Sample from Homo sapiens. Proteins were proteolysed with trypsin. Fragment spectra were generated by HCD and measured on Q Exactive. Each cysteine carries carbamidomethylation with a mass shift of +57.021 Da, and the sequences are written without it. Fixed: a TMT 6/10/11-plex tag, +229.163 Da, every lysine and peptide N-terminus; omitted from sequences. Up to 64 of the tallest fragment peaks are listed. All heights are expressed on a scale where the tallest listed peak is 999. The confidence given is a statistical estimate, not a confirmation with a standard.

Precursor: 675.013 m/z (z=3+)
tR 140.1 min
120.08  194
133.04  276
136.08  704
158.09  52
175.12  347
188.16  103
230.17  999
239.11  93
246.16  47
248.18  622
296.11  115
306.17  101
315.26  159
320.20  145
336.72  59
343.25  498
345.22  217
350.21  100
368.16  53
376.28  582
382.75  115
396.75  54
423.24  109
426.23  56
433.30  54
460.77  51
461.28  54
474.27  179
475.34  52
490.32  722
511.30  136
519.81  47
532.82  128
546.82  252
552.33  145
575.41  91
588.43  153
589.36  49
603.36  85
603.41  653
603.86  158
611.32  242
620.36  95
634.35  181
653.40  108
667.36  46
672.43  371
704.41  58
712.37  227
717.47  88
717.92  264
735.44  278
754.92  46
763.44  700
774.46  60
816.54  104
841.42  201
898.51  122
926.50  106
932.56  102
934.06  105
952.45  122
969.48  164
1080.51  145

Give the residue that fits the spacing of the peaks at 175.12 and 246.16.
Peak-to-peak difference 71.04; matches alanine (A), residue mass 71.04.

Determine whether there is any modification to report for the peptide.
No, none to report.

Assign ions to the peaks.
immonium F 120.08, immonium C(cam) 133.04, immonium Y 136.08, y1-NH3 158.09, y1 175.12, cleaved tag 230.17, internal-TH 239.11, y2 246.16, y5²⁺ 306.17, a1 315.26, b1 343.25, y3 345.22, internal-ETH 368.16, y4 474.27, b2 490.32, a3 575.41, b3 603.41, y5 611.32, y6 712.37, a4 735.44, b4 763.44, y7 841.42, a5 898.51, b5 926.50, y8-NH3 952.45, y8 969.48, y9-NH3 1080.51

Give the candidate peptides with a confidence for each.
LFLCYQQETHEVAR
Match confidence: high, 99%

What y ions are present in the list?
y1, y2, y3, y4, y5, y6, y7 and y8.

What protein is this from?
3'-5' exoribonuclease HELZ2 (HELZ2, Q9BYK8), residues 967 to 980.

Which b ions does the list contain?
b1, b2, b3, b4 and b5.

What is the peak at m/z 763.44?
That peak, m/z 763.44, is b4: the first 4 residues (LFLC), charge 1+.